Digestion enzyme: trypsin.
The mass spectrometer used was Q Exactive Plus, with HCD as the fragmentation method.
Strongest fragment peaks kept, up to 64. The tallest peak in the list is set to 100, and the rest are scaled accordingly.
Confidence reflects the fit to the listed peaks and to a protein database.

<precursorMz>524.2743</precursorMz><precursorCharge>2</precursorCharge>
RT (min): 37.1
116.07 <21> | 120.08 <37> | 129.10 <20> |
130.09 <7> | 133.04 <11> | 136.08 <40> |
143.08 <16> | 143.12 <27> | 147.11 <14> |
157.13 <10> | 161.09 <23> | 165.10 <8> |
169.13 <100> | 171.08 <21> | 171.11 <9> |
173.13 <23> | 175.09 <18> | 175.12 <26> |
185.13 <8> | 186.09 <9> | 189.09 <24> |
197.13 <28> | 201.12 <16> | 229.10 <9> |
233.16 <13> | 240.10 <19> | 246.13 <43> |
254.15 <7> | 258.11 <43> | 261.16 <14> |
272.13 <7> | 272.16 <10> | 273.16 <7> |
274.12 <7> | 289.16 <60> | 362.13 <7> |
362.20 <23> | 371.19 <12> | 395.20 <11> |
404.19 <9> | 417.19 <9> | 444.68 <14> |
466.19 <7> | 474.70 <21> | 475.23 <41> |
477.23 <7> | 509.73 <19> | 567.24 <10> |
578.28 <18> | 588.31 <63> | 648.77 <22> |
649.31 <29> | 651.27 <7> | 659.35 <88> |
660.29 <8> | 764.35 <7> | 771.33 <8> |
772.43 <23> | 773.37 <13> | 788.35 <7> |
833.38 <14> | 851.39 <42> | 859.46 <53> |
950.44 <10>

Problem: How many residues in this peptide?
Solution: A total of 10 residues.

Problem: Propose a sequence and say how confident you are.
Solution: STSLALADNR
ID confidence: very high, 99%
Other candidates: -

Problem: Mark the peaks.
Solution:
* 161.09 = a_2
* 171.08 = b_2-H2O
* 175.12 = y_1
* 189.09 = b_2
* 254.15 = internal SLA-H2O
* 258.11 = b_3-H2O
* 272.13 = y_2-NH3
* 272.16 = internal SLA
* 289.16 = y_2
* 371.19 = b_4-H2O
* 404.19 = y_3
* 475.23 = y_4
* 588.31 = y_5
* 659.35 = y_6
* 772.43 = y_7
* 859.46 = y_8